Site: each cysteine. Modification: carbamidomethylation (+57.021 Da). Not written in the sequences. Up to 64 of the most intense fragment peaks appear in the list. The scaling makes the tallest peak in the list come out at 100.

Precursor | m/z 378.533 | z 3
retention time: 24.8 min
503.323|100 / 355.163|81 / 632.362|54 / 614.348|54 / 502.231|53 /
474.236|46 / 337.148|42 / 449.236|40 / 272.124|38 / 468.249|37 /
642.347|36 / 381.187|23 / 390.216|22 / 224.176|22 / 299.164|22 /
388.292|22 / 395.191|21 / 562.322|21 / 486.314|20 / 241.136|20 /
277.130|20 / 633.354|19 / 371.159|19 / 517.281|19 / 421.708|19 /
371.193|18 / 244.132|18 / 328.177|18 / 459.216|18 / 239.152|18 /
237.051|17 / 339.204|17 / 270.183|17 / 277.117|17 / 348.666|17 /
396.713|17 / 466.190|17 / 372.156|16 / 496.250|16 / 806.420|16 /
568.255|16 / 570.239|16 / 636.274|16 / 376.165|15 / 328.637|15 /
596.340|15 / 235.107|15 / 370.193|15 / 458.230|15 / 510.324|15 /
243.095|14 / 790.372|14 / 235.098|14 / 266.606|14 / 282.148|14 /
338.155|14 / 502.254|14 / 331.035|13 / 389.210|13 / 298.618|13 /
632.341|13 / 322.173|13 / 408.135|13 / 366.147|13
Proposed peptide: [Gln->pyro-Glu]-QKDFEDKLK
Probability correct: 0.85
Other contenders: none
Share of listed intensity explained: 32%
Precursor neutral mass: 1132.577 Da
Order taken from the database: Q1-D3, K7-K9
Fragment matches:
503.323|100 [y4] / 355.163|81 [b3] / 632.362|54 [y5] / 614.348|54 [y5-H2O] / 502.231|53 [b4] /
474.236|46 [a4] / 337.148|42 [b3-H2O] / 449.236|40 [unassigned] / 272.124|38 [unassigned] / 468.249|37 [unassigned] /
642.347|36 [unassigned] / 381.187|23 [unassigned] / 390.216|22 [y6(2+)] / 224.176|22 [unassigned] / 299.164|22 [unassigned] /
388.292|22 [y3] / 395.191|21 [unassigned] / 562.322|21 [unassigned] / 486.314|20 [unassigned] / 241.136|20 [unassigned] /
277.130|20 [unassigned] / 633.354|19 [unassigned] / 371.159|19 [unassigned] / 517.281|19 [unassigned] / 421.708|19 [unassigned] /
371.193|18 [unassigned] / 244.132|18 [unassigned] / 328.177|18 [unassigned] / 459.216|18 [unassigned] / 239.152|18 [unassigned] /
237.051|17 [unassigned] / 339.204|17 [unassigned] / 270.183|17 [unassigned] / 277.117|17 [unassigned] / 348.666|17 [unassigned] /
396.713|17 [unassigned] / 466.190|17 [unassigned] / 372.156|16 [unassigned] / 496.250|16 [unassigned] / 806.420|16 [unassigned] /
568.255|16 [unassigned] / 570.239|16 [unassigned] / 636.274|16 [unassigned] / 376.165|15 [unassigned] / 328.637|15 [unassigned] /
596.340|15 [unassigned] / 235.107|15 [unassigned] / 370.193|15 [unassigned] / 458.230|15 [unassigned] / 510.324|15 [unassigned] /
243.095|14 [unassigned] / 790.372|14 [unassigned] / 235.098|14 [unassigned] / 266.606|14 [unassigned] / 282.148|14 [unassigned] /
338.155|14 [unassigned] / 502.254|14 [unassigned] / 331.035|13 [unassigned] / 389.210|13 [unassigned] / 298.618|13 [unassigned] /
632.341|13 [unassigned] / 322.173|13 [unassigned] / 408.135|13 [unassigned] / 366.147|13 [unassigned]

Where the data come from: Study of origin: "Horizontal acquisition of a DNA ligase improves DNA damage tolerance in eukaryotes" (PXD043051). The biological source of the sample is Adineta vaga. Experimental condition: material: whole animal soluble protein extract. Digested with trypsin. Mass spectrometer: timsTOF Pro.